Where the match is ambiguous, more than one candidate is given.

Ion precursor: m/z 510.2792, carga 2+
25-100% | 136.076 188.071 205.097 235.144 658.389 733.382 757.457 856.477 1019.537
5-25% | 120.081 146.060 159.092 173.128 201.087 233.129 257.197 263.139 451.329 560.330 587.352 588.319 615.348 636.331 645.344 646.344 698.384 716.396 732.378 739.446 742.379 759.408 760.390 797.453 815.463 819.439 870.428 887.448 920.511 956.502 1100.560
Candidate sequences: {"VTNKSVSVW": "90%"}
Modifications: none
Calculated mass: 1018.5447 Da
Precursor mass error: -0.9 ppm
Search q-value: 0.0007
Peak labels:
159.092 → Imm-W
173.128 → a2
205.097 → y1
698.384 → b7-H2O
716.396 → b7
797.453 → b8-H2O
815.463 → b8
819.439 → y7

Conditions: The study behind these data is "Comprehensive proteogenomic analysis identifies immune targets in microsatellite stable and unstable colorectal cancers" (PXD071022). The sample analysed here came from Homo sapiens. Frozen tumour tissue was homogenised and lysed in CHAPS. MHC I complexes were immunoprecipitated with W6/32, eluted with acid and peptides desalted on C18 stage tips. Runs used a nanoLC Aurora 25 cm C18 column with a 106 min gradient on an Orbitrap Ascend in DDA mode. No enzymatic digestion preceded the measurement of these peptides. What were the spectra measured on? Orbitrap Ascend.